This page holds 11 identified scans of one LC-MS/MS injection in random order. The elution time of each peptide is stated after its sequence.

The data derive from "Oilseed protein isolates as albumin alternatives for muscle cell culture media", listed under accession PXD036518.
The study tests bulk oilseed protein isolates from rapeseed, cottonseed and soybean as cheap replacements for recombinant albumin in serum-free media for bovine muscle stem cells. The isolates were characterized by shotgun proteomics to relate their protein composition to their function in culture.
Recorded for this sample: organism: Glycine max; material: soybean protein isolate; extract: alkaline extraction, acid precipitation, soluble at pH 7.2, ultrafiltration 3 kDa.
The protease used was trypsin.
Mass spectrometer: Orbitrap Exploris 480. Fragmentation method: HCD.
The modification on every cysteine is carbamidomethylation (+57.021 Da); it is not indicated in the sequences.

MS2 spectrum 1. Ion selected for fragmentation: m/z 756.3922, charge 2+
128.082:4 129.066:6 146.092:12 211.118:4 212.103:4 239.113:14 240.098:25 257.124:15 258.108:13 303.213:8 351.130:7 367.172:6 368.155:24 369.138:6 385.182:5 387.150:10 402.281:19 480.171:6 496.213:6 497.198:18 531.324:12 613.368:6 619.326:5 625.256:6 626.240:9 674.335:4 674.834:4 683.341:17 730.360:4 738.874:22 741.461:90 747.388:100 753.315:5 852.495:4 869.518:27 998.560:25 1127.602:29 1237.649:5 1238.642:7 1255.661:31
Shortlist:
1. QQQEEQPLEVRK, secure
Assigned peaks:
747.388 precursor-H2O++
741.461 y6+
1255.661 y10+
1127.602 y9+
869.518 y7+
998.560 y8+
240.098 b2-NH3+
368.155 b3-NH3+
402.281 y3+
497.198 b4-NH3+
683.341 b11++
257.124 b2+
239.113 b2-H2O+
258.108 int. QE
531.324 y4+
387.150 int. QEE
626.240 b5-NH3+
303.213 y2+
1238.642 y10-NH3+
369.138 int. QEE-H2O
367.172 b3-H2O+
625.256 b5-H2O+
496.213 b4-H2O+
753.315 b6-H2O+
385.182 b3+
1237.649 y10-H2O+
619.326 y10-H2O++
674.834 b11-H2O++ isotope
674.335 b11-H2O++
852.495 y7-NH3+
Recorded at 31.6 min

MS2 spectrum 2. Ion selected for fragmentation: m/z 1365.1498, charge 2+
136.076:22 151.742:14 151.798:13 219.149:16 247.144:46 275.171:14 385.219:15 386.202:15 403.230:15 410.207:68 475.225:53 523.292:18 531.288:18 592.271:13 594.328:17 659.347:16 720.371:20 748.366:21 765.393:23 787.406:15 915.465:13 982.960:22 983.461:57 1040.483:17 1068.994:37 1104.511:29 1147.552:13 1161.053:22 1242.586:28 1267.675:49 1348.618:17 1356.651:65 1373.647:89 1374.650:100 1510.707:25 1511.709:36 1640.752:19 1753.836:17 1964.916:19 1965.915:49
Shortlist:
1. VFYLAGNPDIEHPETMQQQQQQK, secure
Assigned peaks:
1374.650 y11+ isotope
1373.647 y11+
410.207 b3+
1356.651 b12+
247.144 b2+
1511.709 y12+ isotope
1510.707 y12+
765.393 b7+
982.960 y16++
136.076 imm Y
748.366 b7-NH3+
1964.916 y16+
531.288 y4+
523.292 b4+
594.328 b5+
219.149 a2+
659.347 y5+
403.230 y3+
385.219 y3-H2O+
787.406 y6+
386.202 y3-NH3+
275.171 y2+
1147.552 y9+
915.465 y7+
592.271 int. PDIEH
Recorded at 46.4 min

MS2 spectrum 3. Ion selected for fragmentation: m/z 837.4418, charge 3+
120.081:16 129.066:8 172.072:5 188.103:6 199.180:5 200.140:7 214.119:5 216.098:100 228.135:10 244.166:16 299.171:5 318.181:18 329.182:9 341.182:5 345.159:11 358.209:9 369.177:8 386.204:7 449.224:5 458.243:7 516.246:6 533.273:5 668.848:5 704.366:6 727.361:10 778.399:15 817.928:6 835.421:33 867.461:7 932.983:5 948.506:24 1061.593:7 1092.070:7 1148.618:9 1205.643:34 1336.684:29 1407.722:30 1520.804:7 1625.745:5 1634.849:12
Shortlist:
1. TNIGFLMVNLAMGSILGPHWNPK, secure
Assigned peaks:
216.098 b2+
1205.643 y11+
835.421 y7+
1407.722 y13+
1336.684 y12+
948.506 y8+
318.181 int. IGF
120.081 imm F
244.166 y2+
778.399 y6+
1634.849 y15+
345.159 int. MVN
228.135 int. NI
1148.618 y10+
329.182 b3+
358.209 y3+
369.177 b4-NH3+
1520.804 y14+
200.140 int. NI-CO
386.204 b4+
867.461 y16++
1061.593 y9+
458.243 int. LMVN
516.246 b5-NH3+
817.928 y15++
188.103 a2+
704.366 y13++
299.171 int. NLA
214.119 int. VN
449.224 int. GFLM
533.273 b5+
932.983 y17++
668.848 y12++
Recorded at 68.8 min

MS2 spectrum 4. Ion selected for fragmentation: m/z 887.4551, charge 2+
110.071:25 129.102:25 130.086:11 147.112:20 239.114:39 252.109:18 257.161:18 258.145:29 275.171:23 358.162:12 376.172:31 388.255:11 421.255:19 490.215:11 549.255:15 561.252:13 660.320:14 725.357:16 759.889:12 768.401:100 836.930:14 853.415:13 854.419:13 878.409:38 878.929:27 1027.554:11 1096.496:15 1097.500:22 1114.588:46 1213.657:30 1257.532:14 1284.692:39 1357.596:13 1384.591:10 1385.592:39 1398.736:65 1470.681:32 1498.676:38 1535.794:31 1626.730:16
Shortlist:
1. THHNAVSSYIKDVFR, secure
Assigned peaks:
768.401 y13++
1398.736 y12+
1114.588 y9+
1284.692 y11+
239.114 b2+
376.172 b3+
1535.794 y13+
1213.657 y10+
258.145 int. AVS
110.071 imm H
421.255 y3+
252.109 int. HN
660.320 b6+
836.930 y14++
561.252 b5+
358.162 b3-H2O+
759.889 y13-NH3++
1027.554 y8+
490.215 b4+
Recorded at 38.4 min

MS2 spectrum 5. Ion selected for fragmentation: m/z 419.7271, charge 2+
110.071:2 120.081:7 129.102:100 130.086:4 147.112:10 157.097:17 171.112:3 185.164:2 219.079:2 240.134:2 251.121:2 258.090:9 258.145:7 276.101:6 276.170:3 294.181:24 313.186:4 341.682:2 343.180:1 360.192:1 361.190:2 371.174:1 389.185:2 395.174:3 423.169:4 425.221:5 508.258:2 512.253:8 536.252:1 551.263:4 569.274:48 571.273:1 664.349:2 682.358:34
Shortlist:
1. GVIGSMFK, secure
Assigned peaks:
129.102 a2+
569.274 y5+
682.358 y6+
294.181 y2+
157.097 b2+
147.112 y1+
258.090 int. GSM-H2O
512.253 y4+
258.145 int. IGS
120.081 imm F
276.101 int. GSM
425.221 y3+
130.086 y1-NH3+
551.263 y5-H2O+
423.169 int. GSMF
276.170 y2-H2O+
171.112 int. IG
240.134 int. IGS-H2O
219.079 int. SM
389.185 int. IGSM
341.682 y6++
664.349 y6-H2O+
Recorded at 44.6 min

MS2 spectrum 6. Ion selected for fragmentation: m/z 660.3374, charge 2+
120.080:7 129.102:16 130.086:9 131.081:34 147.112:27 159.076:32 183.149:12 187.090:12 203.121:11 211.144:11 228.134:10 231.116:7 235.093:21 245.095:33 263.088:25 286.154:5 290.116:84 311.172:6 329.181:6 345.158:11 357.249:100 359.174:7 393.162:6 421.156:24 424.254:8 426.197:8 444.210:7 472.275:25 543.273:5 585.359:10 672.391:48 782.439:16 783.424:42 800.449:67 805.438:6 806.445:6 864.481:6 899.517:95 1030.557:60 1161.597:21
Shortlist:
1. SAMMVQSLDPIK, secure
Assigned peaks:
357.249 y3+
899.517 y8+
290.116 b3+
800.449 y7+
1030.557 y9+
672.391 y6+
783.424 y7-NH3+
131.081 a2+
159.076 b2+
147.112 y1+
472.275 y4+
263.088 int. MM
421.156 b4+
1161.597 y10+
235.093 int. MM-CO
782.439 y7-H2O+
129.102 y1-H2O+
183.149 int. PI-CO
203.121 int. MV-CO
211.144 int. PI
585.359 y5+
228.134 int. VQ
130.086 y1-NH3+
359.174 int. MVQ
231.116 int. MV
444.210 int. QSLD
329.181 int. QSL
393.162 a4+
311.172 int. QSL-H2O
Recorded at 50.1 min

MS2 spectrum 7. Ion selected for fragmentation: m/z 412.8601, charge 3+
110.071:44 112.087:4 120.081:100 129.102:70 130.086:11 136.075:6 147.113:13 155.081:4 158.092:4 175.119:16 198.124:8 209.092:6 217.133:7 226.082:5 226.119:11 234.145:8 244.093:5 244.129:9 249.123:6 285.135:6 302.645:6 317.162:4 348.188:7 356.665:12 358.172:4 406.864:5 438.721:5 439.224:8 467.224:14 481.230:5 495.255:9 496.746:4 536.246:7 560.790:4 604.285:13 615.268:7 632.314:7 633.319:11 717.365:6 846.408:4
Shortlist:
1. FENELHYER, secure
Assigned peaks:
120.081 imm F
110.071 imm H
175.119 y1+
467.224 y3+
604.285 y4+
536.246 y8-H2O++
302.645 y4++
249.123 a2+
717.365 y5+
136.075 imm Y
244.093 int. EN
226.082 int. EN-H2O
112.087 imm R-NH3
846.408 y6+
158.092 y1-NH3+
Recorded at 34.3 min

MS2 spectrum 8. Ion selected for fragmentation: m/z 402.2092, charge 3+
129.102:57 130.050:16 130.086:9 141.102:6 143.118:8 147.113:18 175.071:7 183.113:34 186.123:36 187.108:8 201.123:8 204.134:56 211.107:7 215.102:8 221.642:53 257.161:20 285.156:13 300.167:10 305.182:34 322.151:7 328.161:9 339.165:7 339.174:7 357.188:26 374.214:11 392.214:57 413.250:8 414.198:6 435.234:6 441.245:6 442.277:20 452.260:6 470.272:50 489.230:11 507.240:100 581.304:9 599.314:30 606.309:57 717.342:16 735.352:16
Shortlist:
1. GKGGGIEVDSTGK, secure
Assigned peaks:
507.240 y5+
606.309 y6+
129.102 y1-H2O+
392.214 y4+
204.134 y2+
470.272 b6+
186.123 b2+
305.182 y3+
599.314 b7+
357.188 b5+
442.277 a6+
147.113 y1+
735.352 y7+
717.342 y7-H2O+
285.156 int. GGGI
489.230 y5-H2O+
300.167 b4+
130.086 y1-NH3+
581.304 b7-H2O+
215.102 int. VD
187.108 y2-NH3+
339.174 b5-H2O+
452.260 b6-H2O+
Recorded at 30.3 min

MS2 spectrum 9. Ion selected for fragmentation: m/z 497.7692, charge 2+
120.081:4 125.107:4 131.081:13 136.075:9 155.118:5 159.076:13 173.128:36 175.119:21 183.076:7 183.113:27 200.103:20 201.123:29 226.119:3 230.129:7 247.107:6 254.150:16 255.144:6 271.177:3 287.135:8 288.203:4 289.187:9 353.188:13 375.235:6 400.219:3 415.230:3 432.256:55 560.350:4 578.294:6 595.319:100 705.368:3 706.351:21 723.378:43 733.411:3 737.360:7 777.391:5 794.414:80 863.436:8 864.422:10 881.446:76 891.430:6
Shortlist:
1. LSAQYGSLR, secure
Assigned peaks:
595.319 y5+
794.414 y7+
881.446 y8+
432.256 y4+
723.378 y6+
173.128 a2+
201.123 b2+
183.113 b2-H2O+
175.119 y1+
706.351 y6-NH3+
200.103 int. AQ
254.150 b3-H2O+
131.081 int. SA-CO
159.076 int. SA
353.188 y6-H2O++
864.422 y8-NH3+
136.075 imm Y
863.436 y8-H2O+
287.135 int. SAQ
578.294 y5-NH3+
375.235 y3+
777.391 y7-NH3+
288.203 y2+
271.177 y2-NH3+
415.230 y4-NH3+
705.368 y6-H2O+
400.219 b4+
Recorded at 36.7 min

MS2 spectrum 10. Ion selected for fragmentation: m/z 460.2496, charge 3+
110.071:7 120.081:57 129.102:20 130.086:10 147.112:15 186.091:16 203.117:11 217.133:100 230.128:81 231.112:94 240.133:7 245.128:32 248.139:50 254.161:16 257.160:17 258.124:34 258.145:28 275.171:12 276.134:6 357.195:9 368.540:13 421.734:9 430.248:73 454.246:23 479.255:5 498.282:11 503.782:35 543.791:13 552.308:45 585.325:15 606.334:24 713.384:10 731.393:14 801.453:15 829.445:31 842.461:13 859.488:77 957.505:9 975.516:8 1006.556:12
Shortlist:
1. QFPFPRPPHQK, secure
Assigned peaks:
217.133 int. FP-CO
859.488 y7+
430.248 y7++
120.081 imm F
248.139 a2+
552.308 y9++
503.782 y8++
258.124 b2-H2O+
245.128 int. FP
258.145 y2-NH3+
606.334 y5+
454.246 precursor-H2O+++
129.102 y1-H2O+
257.160 y2-H2O+
254.161 int. PR
147.112 y1+
585.325 int. PRPPH
842.461 y7-NH3+
368.540 y9+++
275.171 y2+
1006.556 y8+
498.282 int. PFPR
713.384 int. PRPPHQ
130.086 y1-NH3+
421.734 y7-NH3++
110.071 imm H
276.134 b2+
Recorded at 35.5 min

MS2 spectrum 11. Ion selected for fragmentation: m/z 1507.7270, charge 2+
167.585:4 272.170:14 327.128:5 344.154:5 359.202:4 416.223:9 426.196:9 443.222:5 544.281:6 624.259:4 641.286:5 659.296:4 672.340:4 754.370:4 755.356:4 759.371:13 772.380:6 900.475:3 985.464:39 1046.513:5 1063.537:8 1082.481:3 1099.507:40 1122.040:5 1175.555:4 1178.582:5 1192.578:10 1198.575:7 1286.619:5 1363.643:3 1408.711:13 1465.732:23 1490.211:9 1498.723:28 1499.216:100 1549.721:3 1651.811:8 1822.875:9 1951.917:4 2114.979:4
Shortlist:
1. QSQVSELKYEGNWGPLVNPESQQGSPR, secure
Assigned peaks:
1499.216 precursor-NH3++
1099.507 y10+
985.464 y9+
1498.723 precursor-H2O++
1465.732 y14+
272.170 y2+
1408.711 y13+
759.371 y7+
1192.578 b10+
1822.875 y17+
416.223 y4+
426.196 b4-NH3+
1651.811 y15+
1063.537 b9+
1198.575 y11+
544.281 y5+
772.380 b7+
344.154 b3+
1178.582 y21++
1286.619 y23++
1046.513 b9-NH3+
443.222 b4+
1122.040 y20++
327.128 b3-NH3+
641.286 b6-H2O+
1951.917 y18+
659.296 b6+
1175.555 b10-NH3+
672.340 y6+
2114.979 y19+
755.356 b7-NH3+
754.370 b7-H2O+
359.202 y3+
1549.721 b13+
1363.643 b12+
1082.481 y10-NH3+
900.475 b8+
Recorded at 49.2 min